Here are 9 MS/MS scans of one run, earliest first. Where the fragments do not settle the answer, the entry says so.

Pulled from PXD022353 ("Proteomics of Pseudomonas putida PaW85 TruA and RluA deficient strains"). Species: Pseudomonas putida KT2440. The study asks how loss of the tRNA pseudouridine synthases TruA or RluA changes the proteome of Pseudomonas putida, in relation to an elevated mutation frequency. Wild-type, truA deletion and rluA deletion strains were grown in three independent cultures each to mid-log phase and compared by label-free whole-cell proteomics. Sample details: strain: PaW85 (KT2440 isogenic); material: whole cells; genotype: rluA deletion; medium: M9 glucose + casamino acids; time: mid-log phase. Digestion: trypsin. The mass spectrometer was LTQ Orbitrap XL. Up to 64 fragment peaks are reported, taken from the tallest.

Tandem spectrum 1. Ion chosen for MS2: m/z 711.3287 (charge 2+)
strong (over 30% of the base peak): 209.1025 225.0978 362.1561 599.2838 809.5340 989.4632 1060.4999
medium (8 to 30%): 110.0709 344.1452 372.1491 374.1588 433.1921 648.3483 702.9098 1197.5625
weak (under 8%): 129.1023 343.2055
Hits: {"SHHAPEDQTFPR": "90%"}
Elemental formula: C61H88N20O20
Protein's organism: Pseudomonas putida
Assignments: [(648.35, "y_5"), (989.46, "y_8"), (1060.50, "y_9"), (1197.56, "y_10"), (599.28, "y_10++"), (225.10, "b_2"), (362.16, "b_3"), (433.19, "b_4"), (344.15, "b_3-H2O"), (209.10, "int. HA"), (110.07, "immonium H")]

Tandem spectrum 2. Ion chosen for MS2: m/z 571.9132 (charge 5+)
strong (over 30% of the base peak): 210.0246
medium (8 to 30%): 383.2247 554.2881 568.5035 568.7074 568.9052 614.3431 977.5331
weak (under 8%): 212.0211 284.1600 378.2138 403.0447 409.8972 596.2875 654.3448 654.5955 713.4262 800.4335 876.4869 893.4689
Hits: {"KIYVGHGITTSVEDKHITYALRPEK": "90%"}
Elemental formula: C129H207N35O38
Protein's organism: Pseudomonas putida
Assignments: [(713.43, "y_6"), (876.49, "y_7"), (977.53, "y_8"), (614.34, "y_10++"), (409.90, "y_10+++"), (800.43, "y_13++"), (893.47, "y_15++"), (378.21, "b_7++"), (568.50, "p-NH3^5"), (568.71, "p-NH3^5 isotope"), (568.91, "p-NH3^5 2nd isotope")]

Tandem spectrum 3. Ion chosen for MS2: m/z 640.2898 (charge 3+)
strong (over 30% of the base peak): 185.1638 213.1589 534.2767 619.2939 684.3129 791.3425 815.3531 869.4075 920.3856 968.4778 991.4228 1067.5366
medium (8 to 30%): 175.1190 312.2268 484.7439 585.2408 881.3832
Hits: {"HSLSC[Carbamidomethyl]VMIAEGDGQMQR": "99%"}
Elemental formula: C76H127N25O27S3
Protein's organism: Pseudomonas putida
Assignments: [(175.12, "y_1"), (619.29, "y_5"), (791.34, "y_7"), (920.39, "y_8"), (991.42, "y_9"), (585.24, "b_5"), (684.31, "b_6"), (815.35, "b_7")]

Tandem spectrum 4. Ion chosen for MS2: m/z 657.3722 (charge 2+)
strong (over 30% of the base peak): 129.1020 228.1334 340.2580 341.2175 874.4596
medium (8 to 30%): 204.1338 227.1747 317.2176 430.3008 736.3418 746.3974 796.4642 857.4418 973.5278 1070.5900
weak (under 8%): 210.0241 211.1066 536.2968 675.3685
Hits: {"LNLVQADAQTIK": "90%"}
Elemental formula: C57H100N16O19
Protein's organism: Pseudomonas putida
Assignments: [(675.37, "y_6"), (746.40, "y_7"), (874.46, "y_8"), (973.53, "y_9"), (228.13, "b_2"), (341.22, "b_3"), (129.10, "y_1-H2O"), (211.11, "b_2-NH3")]

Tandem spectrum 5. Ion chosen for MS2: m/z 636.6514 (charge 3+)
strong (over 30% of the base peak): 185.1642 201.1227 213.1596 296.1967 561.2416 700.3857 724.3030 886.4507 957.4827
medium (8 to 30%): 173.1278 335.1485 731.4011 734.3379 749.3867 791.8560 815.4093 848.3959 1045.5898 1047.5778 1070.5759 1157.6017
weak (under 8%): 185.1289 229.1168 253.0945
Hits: {"VLIDHVLEQHYPEC[Carbamidomethyl]R": "99%"}
Elemental formula: C84H130N24O25S
Protein's organism: Pseudomonas putida
Assignments: [(335.15, "y_2"), (561.24, "y_4"), (724.30, "y_5"), (734.34, "y_11++"), (791.86, "y_12++"), (848.40, "y_13++"), (213.16, "b_2"), (1047.58, "b_9"), (185.16, "a_2"), (201.12, "int. ID-CO"), (229.12, "int. ID"), (253.09, "int. DH")]

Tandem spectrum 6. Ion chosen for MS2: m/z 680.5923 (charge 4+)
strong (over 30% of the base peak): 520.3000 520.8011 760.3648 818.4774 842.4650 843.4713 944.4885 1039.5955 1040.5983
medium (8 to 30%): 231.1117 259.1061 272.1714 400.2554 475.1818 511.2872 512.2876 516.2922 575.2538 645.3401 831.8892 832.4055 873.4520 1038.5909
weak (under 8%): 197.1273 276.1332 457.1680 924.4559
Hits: {"FQSYVVHVDRESNTLALDEMIPR": "90%"}
Elemental formula: C119H187N33O38S
Protein's organism: Pseudomonas putida
Assignments: [(272.17, "y_2"), (516.29, "y_4"), (645.34, "y_5"), (760.36, "y_6"), (873.45, "y_7"), (944.49, "y_8"), (276.13, "b_2"), (831.89, "b_14++"), (259.11, "b_2-NH3")]

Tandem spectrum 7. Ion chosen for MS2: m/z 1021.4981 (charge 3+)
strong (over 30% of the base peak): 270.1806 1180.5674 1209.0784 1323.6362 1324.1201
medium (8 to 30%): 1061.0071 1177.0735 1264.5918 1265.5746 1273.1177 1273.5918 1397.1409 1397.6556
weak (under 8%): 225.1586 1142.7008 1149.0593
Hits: {"VAVFTQGPAAEAALAAGADRVGMDDLAAEM[Oxidation]K": "30%", "VAVFTQGPAAEAALAAGADRVGM[Oxidation]DDLAAEMK": "30%"}
Positional isomers that this scan does not fully resolve.
Assignments, assuming the first: [(1061.01, "y_21++"), (1180.57, "y_24++"), (1209.08, "y_25++"), (1273.12, "y_26++"), (1323.64, "y_27++"), (1397.14, "y_28++"), (270.18, "b_3"), (1177.07, "y_25-CH4SO++"), (1264.59, "y_26-NH3++")]

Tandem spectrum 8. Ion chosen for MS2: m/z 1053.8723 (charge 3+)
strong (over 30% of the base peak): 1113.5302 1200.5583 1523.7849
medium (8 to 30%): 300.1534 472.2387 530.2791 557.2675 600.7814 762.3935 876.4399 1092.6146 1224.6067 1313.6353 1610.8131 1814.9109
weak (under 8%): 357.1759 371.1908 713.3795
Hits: {"ALDATQLYLNEIGFSPLLSPEEEVHFAR": "90%"}
Elemental formula: C144H219N35O45
Protein's organism: Pseudomonas putida
Assignments: [(530.28, "y_4"), (1113.53, "y_9"), (557.27, "y_9++"), (1200.56, "y_10"), (600.78, "y_10++"), (1313.64, "y_11"), (1523.78, "y_13"), (762.39, "y_13++"), (1610.81, "y_14"), (1814.91, "y_16"), (300.15, "b_3"), (371.19, "b_4"), (472.24, "b_5"), (713.38, "b_7"), (876.44, "b_8"), (357.18, "int. LNE")]

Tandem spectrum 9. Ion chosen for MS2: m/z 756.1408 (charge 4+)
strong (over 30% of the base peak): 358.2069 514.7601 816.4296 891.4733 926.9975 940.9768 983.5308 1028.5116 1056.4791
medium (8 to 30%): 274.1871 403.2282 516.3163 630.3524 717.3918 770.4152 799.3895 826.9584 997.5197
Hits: {"ADAPKVTDEELAELIREIPDWNIEVR": "90%"}
Elemental formula: C133H213N35O45
Protein's organism: Pseudomonas putida
Assignments: [(274.19, "y_2"), (403.23, "y_3"), (516.32, "y_4"), (630.35, "y_5"), (816.43, "y_6"), (1028.51, "y_8"), (514.76, "y_8++"), (770.42, "y_12++"), (826.96, "y_13++"), (891.47, "y_14++"), (927.00, "y_15++"), (983.53, "y_16++"), (1056.48, "b_10"), (940.98, "b_17++"), (997.52, "b_18++")]